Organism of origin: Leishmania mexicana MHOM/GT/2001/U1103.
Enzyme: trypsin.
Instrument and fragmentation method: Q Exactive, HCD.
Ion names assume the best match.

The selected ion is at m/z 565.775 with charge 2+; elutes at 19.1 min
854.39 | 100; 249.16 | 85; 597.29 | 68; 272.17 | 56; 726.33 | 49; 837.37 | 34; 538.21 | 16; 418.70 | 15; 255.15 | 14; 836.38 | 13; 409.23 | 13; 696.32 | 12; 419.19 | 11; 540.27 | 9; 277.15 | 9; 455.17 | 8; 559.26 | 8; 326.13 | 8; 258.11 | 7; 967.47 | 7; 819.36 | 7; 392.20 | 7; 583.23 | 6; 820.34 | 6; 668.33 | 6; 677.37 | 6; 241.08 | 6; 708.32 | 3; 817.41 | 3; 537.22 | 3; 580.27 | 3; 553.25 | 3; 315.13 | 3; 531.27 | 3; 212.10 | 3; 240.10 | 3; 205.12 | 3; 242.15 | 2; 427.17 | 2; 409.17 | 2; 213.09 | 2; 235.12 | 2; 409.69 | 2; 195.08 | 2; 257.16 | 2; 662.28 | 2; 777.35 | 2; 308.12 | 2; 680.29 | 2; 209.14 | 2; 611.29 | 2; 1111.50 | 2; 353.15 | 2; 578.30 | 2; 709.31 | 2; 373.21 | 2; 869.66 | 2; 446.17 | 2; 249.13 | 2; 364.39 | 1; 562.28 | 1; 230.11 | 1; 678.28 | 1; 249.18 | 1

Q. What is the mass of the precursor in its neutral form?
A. 1129.535 Da. Working: subtract the proton mass 1.00728 from the m/z, then multiply by 2.

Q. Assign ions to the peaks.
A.
* 272.17 = y2
* 409.23 = y3
* 540.27 = y4
* 597.29 = y5
* 726.33 = y6
* 854.39 = y7
* 967.47 = y8
* 277.15 = b2
* 255.15 = y2-NH3
* 392.20 = y3-NH3
* 580.27 = y5-NH3
* 708.32 = y6-H2O
* 709.31 = y6-NH3
* 836.38 = y7-H2O
* 837.37 = y7-NH3
* 418.70 = y7-H2O²⁺
* 419.19 = y7-NH3²⁺
* 249.16 = a2
* 230.11 = QE-CO internal
* 235.12 = HP internal
* 240.10 = QE-H2O internal
* 242.15 = IQ internal
* 258.11 = QE internal
* 315.13 = QEG internal
* 326.13 = GMH internal
* 455.17 = EGMH internal

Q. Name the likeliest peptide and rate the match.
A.
  YIQEGMHPR (99%)

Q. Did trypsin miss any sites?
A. Missed sites: 0.

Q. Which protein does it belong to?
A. Chaperonin TCP20 (LMXM_13_1660, E9APJ0), residues 109 to 117.

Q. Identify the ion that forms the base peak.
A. At m/z 854.39 the ion is y7, which denotes the last 7 residues (QEGMHPR), charge 1+.

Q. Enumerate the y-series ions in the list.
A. y2, y3, y4, y5, y6, y7 and y8.